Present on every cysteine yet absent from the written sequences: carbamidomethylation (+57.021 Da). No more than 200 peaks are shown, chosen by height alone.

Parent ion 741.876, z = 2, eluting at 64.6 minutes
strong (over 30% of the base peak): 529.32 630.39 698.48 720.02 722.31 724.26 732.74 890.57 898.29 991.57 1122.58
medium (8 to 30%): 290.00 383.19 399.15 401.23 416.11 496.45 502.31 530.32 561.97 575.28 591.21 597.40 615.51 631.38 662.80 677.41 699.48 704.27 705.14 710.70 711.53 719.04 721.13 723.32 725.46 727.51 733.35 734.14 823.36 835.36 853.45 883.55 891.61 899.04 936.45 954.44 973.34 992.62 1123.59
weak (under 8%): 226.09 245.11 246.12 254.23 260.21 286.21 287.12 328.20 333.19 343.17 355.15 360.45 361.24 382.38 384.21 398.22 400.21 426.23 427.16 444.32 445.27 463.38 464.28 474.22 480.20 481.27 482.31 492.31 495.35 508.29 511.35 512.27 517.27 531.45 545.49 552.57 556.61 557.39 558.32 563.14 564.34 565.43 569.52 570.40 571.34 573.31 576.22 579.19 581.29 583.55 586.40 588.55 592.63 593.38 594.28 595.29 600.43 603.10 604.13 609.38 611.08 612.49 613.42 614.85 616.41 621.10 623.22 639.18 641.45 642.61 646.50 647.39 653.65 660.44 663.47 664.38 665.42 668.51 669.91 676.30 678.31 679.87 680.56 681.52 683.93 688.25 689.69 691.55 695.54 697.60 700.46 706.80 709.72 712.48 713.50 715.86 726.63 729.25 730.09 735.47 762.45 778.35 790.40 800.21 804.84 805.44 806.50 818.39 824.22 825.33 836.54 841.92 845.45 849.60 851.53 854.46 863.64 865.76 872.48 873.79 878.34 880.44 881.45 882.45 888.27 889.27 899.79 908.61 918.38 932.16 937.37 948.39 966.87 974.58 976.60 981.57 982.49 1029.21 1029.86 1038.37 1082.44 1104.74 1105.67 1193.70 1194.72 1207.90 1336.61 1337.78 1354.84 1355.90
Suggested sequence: TGMAMTFITPREK (confidence 99%)
Modified residues: none
Bonds covered: 8 of 12
Species: Bacillus subtilis
Residues whose order the peaks leave open: T1-G2, F7-I8, P10-E12
Assigned peaks:
* 290.00 = b3
* 333.19 = a4
* 343.17 = b4-H2O
* 361.24 = b4
* 474.22 = b5-H2O
* 496.45 = y8 2+
* 511.35 = y4-H2O
* 529.32 = y4
* 530.32 = y4 iso1
* 561.97 = y9 2+
* 575.28 = b6-H2O
* 576.22 = b6-H2O iso1
* 597.40 = y10 2+
* 630.39 = y5
* 631.38 = y5 iso1
* 662.80 = y11 2+
* 722.31 = b7-H2O
* 723.32 = b7-H2O iso1
* 732.74 = p-H2O 2+
* 835.36 = b8-H2O
* 836.54 = b8-H2O iso1
* 853.45 = b8
* 854.46 = b8 iso1
* 872.48 = y7-H2O
* 890.57 = y7
* 891.61 = y7 iso1
* 936.45 = b9-H2O
* 937.37 = b9-H2O iso1
* 954.44 = b9
* 991.57 = y8
* 992.62 = y8 iso1
* 1122.58 = y9
* 1123.59 = y9 iso1
* 1193.70 = y10
* 1194.72 = y10 iso1
* 1336.61 = b12
* 1337.78 = b12 iso1

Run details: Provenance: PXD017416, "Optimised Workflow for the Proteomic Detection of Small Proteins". Sample species: Bacillus subtilis subsp. subtilis str. 168. Recorded for this sample: strain: 168 trp+; material: cells; extract: Lys-C digest; method: LTQ Orbitrap Elite, CID. Fragmentation was done with CID. Fragments were measured at unit resolution, so match them within 0.5 m/z.